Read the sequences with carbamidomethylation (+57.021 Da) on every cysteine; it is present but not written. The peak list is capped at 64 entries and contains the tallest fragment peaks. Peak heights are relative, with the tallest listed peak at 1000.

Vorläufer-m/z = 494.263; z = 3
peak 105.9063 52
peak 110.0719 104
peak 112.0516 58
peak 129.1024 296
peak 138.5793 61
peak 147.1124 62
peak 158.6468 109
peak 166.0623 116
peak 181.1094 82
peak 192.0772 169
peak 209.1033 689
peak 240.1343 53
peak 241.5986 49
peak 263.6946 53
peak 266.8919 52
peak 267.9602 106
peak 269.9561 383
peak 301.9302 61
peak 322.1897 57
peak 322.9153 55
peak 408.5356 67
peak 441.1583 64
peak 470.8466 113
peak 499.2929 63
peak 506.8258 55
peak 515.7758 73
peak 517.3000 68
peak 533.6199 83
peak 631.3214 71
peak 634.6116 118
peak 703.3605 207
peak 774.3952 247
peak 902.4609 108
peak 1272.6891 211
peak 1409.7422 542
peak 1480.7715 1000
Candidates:
1. AHIEKQAGELQEK: 0.99
Formula: C63H105N19O22
Matched intensity: 67%
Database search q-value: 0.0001
Measured neutral mass: 1479.767 Da
Residues the ladder does not order: G8-E9, L10-Q11
Peak identities:
1480.77  p+
209.10  b2+
1409.74  y12+
129.10  y1-H2O+
774.40  y7+
1272.69  y11+
703.36  y6+
902.46  y8+
110.07  immonium H
181.11  a2+
515.78  y9++
517.30  y4+
499.29  y4-H2O+
147.11  y1+
138.58  y2++
322.19  b3+

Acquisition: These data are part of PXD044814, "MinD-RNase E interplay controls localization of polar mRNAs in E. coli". The biological material was derived from Escherichia coli. Sample conditions: strain: chi1488 (minicell-producing); material: minicells (cell poles); extract: anti-GFP pull-down of MS2-GFP-bound RNA, on-bead tryptic digest. Enzymatic digestion was performed using trypsin. Instrument used: Q Exactive Plus. Fragment m/z values are singly charged equivalents where a charge could be assigned, and as recorded otherwise.